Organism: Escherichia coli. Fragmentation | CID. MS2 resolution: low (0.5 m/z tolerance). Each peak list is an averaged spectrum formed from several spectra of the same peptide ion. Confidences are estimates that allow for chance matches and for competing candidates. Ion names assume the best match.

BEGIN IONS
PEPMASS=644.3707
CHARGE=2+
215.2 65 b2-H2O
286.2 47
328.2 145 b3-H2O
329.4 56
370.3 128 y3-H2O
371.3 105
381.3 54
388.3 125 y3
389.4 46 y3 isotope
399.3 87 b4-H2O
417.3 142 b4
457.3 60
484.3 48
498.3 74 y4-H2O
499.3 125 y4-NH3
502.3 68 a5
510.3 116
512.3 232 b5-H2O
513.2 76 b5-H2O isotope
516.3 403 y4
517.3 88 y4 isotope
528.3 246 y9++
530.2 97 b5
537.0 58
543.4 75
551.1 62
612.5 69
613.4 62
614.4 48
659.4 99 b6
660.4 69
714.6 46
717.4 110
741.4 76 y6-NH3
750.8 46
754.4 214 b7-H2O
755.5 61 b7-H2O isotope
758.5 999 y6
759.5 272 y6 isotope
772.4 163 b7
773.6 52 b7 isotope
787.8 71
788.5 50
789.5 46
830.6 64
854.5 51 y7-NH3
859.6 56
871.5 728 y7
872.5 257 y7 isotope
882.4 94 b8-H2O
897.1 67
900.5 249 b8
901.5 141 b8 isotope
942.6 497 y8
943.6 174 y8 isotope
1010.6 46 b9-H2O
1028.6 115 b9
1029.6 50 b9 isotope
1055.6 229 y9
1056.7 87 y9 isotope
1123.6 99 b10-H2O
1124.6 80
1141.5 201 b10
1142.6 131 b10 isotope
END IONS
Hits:
- MTIALELQQLK - 99%
Modifications: none | Elemental formula: C57H102N14O17S | Calculated mass: 1286.7268 Da | Protein: Uncharacterized ABC transporter ATP-binding protein YadG (yadG, P36879) | Residues: 1-11 | Residues whose order the peaks leave open: M1-T2